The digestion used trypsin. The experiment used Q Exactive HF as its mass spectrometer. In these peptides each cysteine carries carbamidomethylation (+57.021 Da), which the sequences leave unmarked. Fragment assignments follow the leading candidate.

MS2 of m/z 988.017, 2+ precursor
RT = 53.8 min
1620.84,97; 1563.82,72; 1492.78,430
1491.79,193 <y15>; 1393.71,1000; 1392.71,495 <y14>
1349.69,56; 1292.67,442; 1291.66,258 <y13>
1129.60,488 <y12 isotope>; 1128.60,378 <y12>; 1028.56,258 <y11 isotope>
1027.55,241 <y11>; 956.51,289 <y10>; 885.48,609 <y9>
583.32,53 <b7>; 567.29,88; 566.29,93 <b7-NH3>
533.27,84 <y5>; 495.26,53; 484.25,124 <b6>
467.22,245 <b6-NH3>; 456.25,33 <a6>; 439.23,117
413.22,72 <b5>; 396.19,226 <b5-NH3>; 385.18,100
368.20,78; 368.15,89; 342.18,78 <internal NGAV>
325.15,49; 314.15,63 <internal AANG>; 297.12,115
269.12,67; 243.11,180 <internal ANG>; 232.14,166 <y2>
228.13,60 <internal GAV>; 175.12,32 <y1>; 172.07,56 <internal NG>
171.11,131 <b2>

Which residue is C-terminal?
R = arginine.

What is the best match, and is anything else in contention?
VAANGAVTYTAAPAALTAEGR
Assignment confidence: 0.99

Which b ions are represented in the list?
b2, b5, b6 and b7.